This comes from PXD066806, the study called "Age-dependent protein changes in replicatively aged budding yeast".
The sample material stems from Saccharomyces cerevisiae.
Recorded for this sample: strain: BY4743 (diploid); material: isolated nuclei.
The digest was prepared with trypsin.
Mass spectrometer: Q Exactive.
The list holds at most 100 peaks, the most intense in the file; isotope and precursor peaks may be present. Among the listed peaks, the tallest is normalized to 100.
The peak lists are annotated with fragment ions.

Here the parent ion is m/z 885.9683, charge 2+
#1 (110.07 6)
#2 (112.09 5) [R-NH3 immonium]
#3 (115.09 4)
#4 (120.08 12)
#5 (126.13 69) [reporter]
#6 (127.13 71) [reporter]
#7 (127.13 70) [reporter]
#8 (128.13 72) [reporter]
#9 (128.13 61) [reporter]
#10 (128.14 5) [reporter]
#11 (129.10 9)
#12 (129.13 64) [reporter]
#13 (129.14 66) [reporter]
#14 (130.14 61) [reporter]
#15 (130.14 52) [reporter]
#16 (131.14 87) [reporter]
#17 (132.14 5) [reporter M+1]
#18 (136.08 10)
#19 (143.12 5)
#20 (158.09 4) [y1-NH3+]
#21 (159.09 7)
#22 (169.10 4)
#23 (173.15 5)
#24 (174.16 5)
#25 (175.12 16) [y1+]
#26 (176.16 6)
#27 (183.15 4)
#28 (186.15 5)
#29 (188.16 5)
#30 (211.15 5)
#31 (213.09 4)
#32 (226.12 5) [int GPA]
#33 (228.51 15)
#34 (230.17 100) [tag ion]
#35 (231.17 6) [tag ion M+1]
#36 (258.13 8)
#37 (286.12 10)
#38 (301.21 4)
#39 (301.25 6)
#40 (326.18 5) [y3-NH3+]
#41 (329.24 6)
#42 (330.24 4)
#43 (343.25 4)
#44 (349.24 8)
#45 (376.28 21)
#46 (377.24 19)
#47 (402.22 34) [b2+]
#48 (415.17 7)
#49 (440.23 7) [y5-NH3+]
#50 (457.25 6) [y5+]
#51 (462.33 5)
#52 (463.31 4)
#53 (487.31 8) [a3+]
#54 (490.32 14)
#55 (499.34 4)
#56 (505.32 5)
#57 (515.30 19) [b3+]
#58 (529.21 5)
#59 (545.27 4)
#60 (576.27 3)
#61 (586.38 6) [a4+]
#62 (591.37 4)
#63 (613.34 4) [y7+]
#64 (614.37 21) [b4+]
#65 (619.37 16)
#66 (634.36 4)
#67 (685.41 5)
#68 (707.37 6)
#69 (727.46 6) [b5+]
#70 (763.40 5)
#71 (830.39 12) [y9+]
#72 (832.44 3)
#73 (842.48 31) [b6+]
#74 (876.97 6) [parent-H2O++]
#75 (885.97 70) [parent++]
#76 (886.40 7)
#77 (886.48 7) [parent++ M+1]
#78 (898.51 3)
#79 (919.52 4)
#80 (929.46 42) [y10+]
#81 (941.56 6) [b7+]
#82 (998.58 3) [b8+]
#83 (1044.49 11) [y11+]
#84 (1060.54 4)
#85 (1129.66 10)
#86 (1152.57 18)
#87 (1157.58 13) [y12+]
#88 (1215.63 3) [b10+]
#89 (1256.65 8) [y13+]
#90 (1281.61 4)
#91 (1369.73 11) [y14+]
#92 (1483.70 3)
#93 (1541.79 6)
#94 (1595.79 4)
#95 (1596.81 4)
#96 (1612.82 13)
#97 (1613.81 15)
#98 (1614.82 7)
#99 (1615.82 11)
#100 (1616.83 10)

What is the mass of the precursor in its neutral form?
1769.922 Da, where the mass equals 2 times (m/z − 1.00728).

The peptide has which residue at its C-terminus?
Arginine (R)

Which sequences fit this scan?
1. [TMT6plex]-GDLVLDVGC[Carbamidomethyl]GVGGPAR: confident, 99%

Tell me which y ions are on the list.
y1, y5, y7, y9, y10, y11, y12, y13 and y14.

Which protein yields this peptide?
Sterol 24-C-methyltransferase ERG6 (ERG6, P25087), residues 120 to 135.

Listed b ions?
b2, b3, b4, b5, b6, b7, b8 and b10.